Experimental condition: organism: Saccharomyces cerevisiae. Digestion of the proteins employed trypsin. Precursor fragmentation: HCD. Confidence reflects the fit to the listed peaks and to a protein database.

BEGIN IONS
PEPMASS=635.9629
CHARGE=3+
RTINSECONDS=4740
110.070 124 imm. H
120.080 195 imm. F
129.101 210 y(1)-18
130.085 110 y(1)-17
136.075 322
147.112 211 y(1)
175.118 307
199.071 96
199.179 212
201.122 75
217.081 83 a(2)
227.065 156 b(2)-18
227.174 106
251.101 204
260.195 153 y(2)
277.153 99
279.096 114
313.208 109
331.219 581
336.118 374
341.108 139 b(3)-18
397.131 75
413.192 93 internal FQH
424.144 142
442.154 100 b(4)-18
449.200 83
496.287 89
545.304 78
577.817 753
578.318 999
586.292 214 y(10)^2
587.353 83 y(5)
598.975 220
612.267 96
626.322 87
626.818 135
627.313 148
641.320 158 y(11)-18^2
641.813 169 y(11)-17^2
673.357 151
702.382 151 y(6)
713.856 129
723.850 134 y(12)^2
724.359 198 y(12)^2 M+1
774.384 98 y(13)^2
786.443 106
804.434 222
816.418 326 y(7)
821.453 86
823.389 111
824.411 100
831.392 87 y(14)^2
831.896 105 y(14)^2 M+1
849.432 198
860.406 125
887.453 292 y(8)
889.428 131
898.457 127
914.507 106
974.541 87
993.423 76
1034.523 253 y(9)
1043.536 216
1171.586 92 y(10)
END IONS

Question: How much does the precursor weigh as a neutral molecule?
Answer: 1904.867 Da; that is (m/z − 1.00728) times 3.

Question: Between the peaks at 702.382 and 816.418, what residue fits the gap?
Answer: The interval measures 114.036 and matches asparagine (N), residue mass 114.043.

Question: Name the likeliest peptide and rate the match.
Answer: EDNTFQHFANDNNVLK
Confidence in the match: secure, 99%
Close rivals: none

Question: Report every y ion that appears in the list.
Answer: y1, y2, y5, y6, y7, y8, y9, y10, y12, y13 and y14.

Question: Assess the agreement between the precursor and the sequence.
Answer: The m/z should be 635.9624 in theory, so the error is +0.8 ppm.

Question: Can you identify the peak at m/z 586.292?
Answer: m/z 586.292: y(10)^2, the last 10 residues (HFANDNNVLK), charge 2+.